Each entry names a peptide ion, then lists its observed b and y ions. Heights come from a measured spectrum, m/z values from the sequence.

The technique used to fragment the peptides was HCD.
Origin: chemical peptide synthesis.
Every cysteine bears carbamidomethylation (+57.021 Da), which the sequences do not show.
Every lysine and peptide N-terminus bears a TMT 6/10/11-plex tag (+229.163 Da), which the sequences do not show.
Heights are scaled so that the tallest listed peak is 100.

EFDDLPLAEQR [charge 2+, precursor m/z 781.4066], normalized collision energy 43
175.119:39 <y1>;
303.178:47 <y2>;
359.213:30 <b1>;
432.220:4 <y3>;
503.257:5 <y4>;
506.281:8 <b2>;
616.341:3 <y5>;
621.308:23 <b3>;
713.394:19 <y6>;
736.335:100 <b4>;
826.478:48 <y7>;
849.419:43 <b5>;
941.505:13 <y8>;
946.472:5 <b6>;
1056.532:2 <y9>;
1059.556:5 <b7>;
1130.593:2 <b8>;
1203.600:4 <y10>

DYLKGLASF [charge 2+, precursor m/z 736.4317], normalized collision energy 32
166.086:2 <y1>;
253.118:4 <y2>;
345.197:26 <b1>;
489.805:22 <b4^2>;
508.260:13 <b2>;
518.316:23 <b5^2>;
574.858:69 <b6^2>;
610.376:100 <b7^2>;
621.345:15 <b3>;
653.892:64 <b8^2>;
851.519:18 <y6>;
964.603:14 <y7>;
978.602:3 <b4>;
1035.624:4 <b5>;
1127.666:25 <y8>;
1148.708:5 <b6>;
1219.745:3 <b7>

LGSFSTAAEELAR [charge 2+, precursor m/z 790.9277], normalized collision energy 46
175.119:100 <y1>;
246.156:16 <y2>;
343.254:31 <b1>;
359.240:30 <y3>;
400.276:24 <b2>;
487.308:40 <b3>;
488.283:24 <y4>;
617.325:4 <y5>;
634.376:24 <b4>;
688.362:6 <y6>;
721.408:23 <b5>;
759.400:7 <y7>;
822.456:24 <b6>;
860.447:4 <y8>;
893.493:20 <b7>;
947.479:5 <y9>;
964.530:13 <b8>;
1093.573:7 <b9>;
1094.548:4 <y10>;
1181.580:2 <y11>;
1222.615:3 <b10>;
1238.601:6 <y12>;
1406.736:2 <b12>

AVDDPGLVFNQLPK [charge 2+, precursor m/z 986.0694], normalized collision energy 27
301.207:6 <b1>;
400.276:6 <b2>;
473.328:76 <y2>;
515.303:29 <b3>;
586.413:6 <y3>;
630.330:100 <b4>;
897.488:6 <b7>;
975.582:12 <y6>;
996.556:12 <b8>;
1341.809:24 <y10>;
1498.810:6 <b12>

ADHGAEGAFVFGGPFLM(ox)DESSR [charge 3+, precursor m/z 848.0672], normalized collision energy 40
175.119:8 <y1>;
262.151:3 <y2>;
277.150:20 <b3^2>;
301.207:3 <b1>;
305.661:47 <b4^2>;
341.180:27 <b5^2>;
349.183:7 <y3>;
405.701:20 <b6^2>;
416.234:22 <b2>;
434.212:100 <b7^2>;
469.730:36 <b8^2>;
478.226:18 <y4>;
543.264:4 <b9^2>;
553.293:13 <b3>;
593.253:6 <y5>;
610.315:10 <b4>;
681.352:6 <b5>;
740.288:3 <y6>;
810.394:6 <b6>;
853.372:3 <y7>;
867.416:9 <b7>;
938.453:13 <b8>;
1000.440:1 <y8>;
1085.521:6 <b9>;
1184.590:1 <b10>;
1211.536:2 <y11>;
1358.604:1 <y12>

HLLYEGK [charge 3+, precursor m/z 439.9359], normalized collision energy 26
184.118:1 <b1^2>;
217.152:3 <y2^2>;
240.660:15 <b2^2>;
297.202:28 <b3^2>;
363.205:12 <y4^2>;
367.229:34 <b1>;
376.276:11 <y1>;
378.734:18 <b4^2>;
433.297:100 <y2>;
443.255:14 <b5^2>;
471.766:1 <b6^2>;
480.313:76 <b2>;
562.340:66 <y3>;
593.397:71 <b3>;
725.403:44 <y4>;
756.461:9 <b4>;
838.487:1 <y5>

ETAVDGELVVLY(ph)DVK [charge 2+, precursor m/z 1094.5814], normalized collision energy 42
359.213:72 <b1>;
376.276:83 <y1>;
460.260:60 <b2>;
475.344:100 <y2>;
531.298:84 <b3>;
590.371:16 <y3>;
630.366:39 <b4>;
745.393:78 <b5>;
802.414:19 <b6>;
833.401:12 <y4>;
931.457:82 <b7>;
946.485:14 <y5>;
1044.541:48 <b8>;
1045.553:23 <y6>;
1143.609:29 <b9>;
1144.622:13 <y7>;
1242.678:13 <b10>;
1257.706:2 <y8>;
1443.770:4 <y10>

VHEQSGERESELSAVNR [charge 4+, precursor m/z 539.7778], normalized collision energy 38
175.119:37 <y1>;
233.652:37 <b2^2>;
289.162:15 <y2>;
298.174:15 <b3^2>;
329.239:100 <b1>;
362.203:10 <b4^2>;
388.230:22 <y3>;
405.719:2 <b5^2>;
434.230:1 <b6^2>;
456.895:2 <b10^3>;
459.267:28 <y4>;
466.298:74 <b2>;
498.751:3 <b7^2>;
499.909:3 <b11^3>;
546.299:59 <y5>;
576.802:3 <b8^2>;
580.805:6 <y10^2>;
595.340:23 <b3>;
641.323:2 <b9^2>;
645.326:2 <y11^2>;
659.383:18 <y6>;
673.837:10 <y12^2>;
684.839:6 <b10^2>;
717.353:32 <y13^2>;
723.399:4 <b4>;
749.360:25 <b11^2>;
781.382:11 <y14^2>;
788.426:6 <y7>;
805.902:3 <b12^2>;
810.431:2 <b5>;
845.903:5 <y15^2>;
849.418:4 <b13^2>;
875.458:12 <y8>;
996.495:3 <b7>;
1004.501:10 <y9>

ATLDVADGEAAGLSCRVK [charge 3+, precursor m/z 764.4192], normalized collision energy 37
301.207:32 <b1>;
316.226:2 <y3^2>;
376.276:34 <y1>;
396.242:4 <y4^2>;
402.255:25 <b2>;
439.758:4 <y5^2>;
475.344:17 <y2>;
496.300:3 <y6^2>;
515.339:15 <b3>;
524.810:10 <y7^2>;
560.329:10 <y8^2>;
595.847:36 <y9^2>;
630.366:80 <b4>;
660.369:3 <y10^2>;
688.880:100 <y11^2>;
729.434:29 <b5>;
746.393:11 <y12^2>;
781.912:13 <y13^2>;
791.476:3 <y4>;
800.472:16 <b6>;
831.446:31 <y14^2>;
878.508:7 <y5>;
888.959:12 <y15^2>;
908.957:6 <b16^2>;
915.498:34 <b7>;
945.501:8 <y16^2>;
958.491:3 <b17^2>;
972.520:8 <b8>;
991.592:2 <y6>;
996.025:10 <y17^2>;
1048.614:11 <y7>;
1101.562:10 <b9>;
1119.651:8 <y8>;
1172.600:4 <b10>;
1190.688:6 <y9>;
1243.637:2 <b11>;
1300.658:3 <b12>;
1319.730:1 <y10>;
1376.752:6 <y11>;
1491.779:2 <y12>;
1562.816:3 <y13>

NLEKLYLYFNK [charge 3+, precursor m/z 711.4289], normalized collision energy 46
344.213:100 <b1>;
376.276:55 <y1>;
457.297:42 <b2>;
472.302:81 <b4^2>;
490.319:51 <y2>;
528.845:58 <b5^2>;
586.340:81 <b3>;
610.376:60 <b6^2>;
637.387:48 <y3>;
666.918:21 <b7^2>;
748.450:5 <b8^2>;
800.450:35 <y4>;
913.534:16 <y5>;
943.598:20 <b4>;
1056.682:12 <b5>;
1076.598:11 <y6>;
1189.682:4 <y7>;
1219.745:7 <b6>;
1332.829:2 <b7>

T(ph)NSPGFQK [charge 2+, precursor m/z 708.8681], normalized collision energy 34
376.276:35 <y1>;
403.242:10 <y5^2>;
411.184:34 <b1>;
446.758:3 <y6^2>;
504.334:20 <y2>;
525.227:9 <b2>;
612.259:23 <b3>;
805.477:100 <y5>;
892.509:22 <y6>;
913.402:4 <b6>;
1006.552:36 <y7>;
1041.460:4 <b7>

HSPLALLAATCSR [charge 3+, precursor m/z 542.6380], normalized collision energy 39
175.119:20 <y1>;
227.634:5 <b2^2>;
262.118:2 <y4^2>;
276.161:9 <b3^2>;
332.703:70 <b4^2>;
367.229:16 <b1>;
368.221:100 <b5^2>;
422.182:6 <y3>;
424.763:24 <b6^2>;
454.261:42 <b2>;
523.229:30 <y4>;
551.314:4 <b3>;
594.266:53 <y5>;
664.398:18 <b4>;
665.304:93 <y6>;
735.435:74 <b5>;
778.388:37 <y7>;
848.519:28 <b6>;
891.472:10 <y8>;
962.509:8 <y9>

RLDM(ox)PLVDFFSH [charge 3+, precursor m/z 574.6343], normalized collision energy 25
156.077:26 <y1>;
243.109:8 <y2>;
381.212:100 <b4^2>;
390.177:1 <y3>;
537.246:5 <y4>;
593.329:10 <b8^2>;
652.273:1 <y5>;
666.863:6 <b9^2>;
740.397:9 <b10^2>;
751.341:1 <y6>;
761.418:2 <b4>;
783.913:20 <b11^2>;
961.478:32 <y8>

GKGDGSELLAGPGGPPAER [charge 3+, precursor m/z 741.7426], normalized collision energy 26
175.119:9 <y1>;
390.704:16 <y8^2>;
408.753:61 <b4^2>;
419.214:9 <y9^2>;
437.263:2 <b5^2>;
454.733:3 <y10^2>;
480.779:4 <b6^2>;
545.301:23 <b7^2>;
569.304:7 <y5>;
601.843:43 <b8^2>;
626.326:6 <y6>;
658.385:83 <b9^2>;
683.347:5 <y7>;
693.903:100 <b10^2>;
722.414:78 <b11^2>;
780.400:33 <y8>;
799.451:7 <b13^2>;
827.962:17 <b14^2>;
837.421:39 <y9>;
908.458:28 <y10>;
1021.543:9 <y11>;
1025.054:7 <b18^2>;
1134.627:4 <y12>;
1202.678:2 <b8>;
1315.762:2 <b9>;
1407.723:6 <y15>;
1443.821:2 <b11>